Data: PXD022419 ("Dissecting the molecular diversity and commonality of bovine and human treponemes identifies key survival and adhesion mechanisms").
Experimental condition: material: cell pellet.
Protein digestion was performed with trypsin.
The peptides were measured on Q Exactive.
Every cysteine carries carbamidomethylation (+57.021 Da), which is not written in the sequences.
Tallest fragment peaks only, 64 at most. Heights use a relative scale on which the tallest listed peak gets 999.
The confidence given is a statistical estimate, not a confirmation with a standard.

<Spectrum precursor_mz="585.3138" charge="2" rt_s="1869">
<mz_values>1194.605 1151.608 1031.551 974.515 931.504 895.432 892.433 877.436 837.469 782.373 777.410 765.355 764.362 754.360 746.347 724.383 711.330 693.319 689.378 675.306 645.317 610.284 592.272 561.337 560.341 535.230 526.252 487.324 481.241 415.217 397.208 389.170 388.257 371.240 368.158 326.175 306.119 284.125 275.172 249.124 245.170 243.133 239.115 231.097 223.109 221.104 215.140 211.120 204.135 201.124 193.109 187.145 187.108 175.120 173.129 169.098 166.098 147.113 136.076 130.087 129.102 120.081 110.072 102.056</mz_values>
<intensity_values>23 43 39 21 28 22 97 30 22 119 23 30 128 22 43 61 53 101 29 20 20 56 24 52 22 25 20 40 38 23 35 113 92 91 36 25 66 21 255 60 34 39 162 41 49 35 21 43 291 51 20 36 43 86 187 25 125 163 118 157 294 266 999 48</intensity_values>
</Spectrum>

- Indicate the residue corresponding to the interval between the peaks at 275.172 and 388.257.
  The step is 113.085; leucine or isoleucine (L/I) has residue mass 113.084 and matches it.

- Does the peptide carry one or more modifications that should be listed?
  Modifications to report: none.

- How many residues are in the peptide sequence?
  11 residues long.

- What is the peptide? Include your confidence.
  HTELETALAGK
Conf.: 99%
Other contenders: n/a

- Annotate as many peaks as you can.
    102.056 imm(E)
  110.072 imm(H)
  129.102 y1-H2O
  130.087 y1-NH3
  147.113 y1
  187.108 y2-NH3
  204.135 y2
  211.120 a2
  215.140 int(EL-CO)
  221.104 b2-H2O
  231.097 int(TE)
  239.115 b2
  243.133 int(EL)
  275.172 y3
  368.158 b3
  388.257 y4
  415.217 int(LETA)
  481.241 b4
  560.341 y6
  592.272 b5-H2O
  610.284 b5
  689.378 y7
  693.319 b6-H2O
  711.330 b6
  764.362 b7-H2O
  782.373 b7
  877.436 b8-H2O
  931.504 y9

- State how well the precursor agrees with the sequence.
  Since the calculated m/z is 585.3117, the error works out to +3.6 ppm.

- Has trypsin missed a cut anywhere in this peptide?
  None present.

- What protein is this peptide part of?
  Guanylate cyclase domain-containing protein (HMPREF9195_02277, A0AA87NST4, Treponema medium), residues 467 to 477.

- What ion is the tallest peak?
  The peak at m/z 110.072 is assigned to imm(H), which represents the immonium ion of histidine.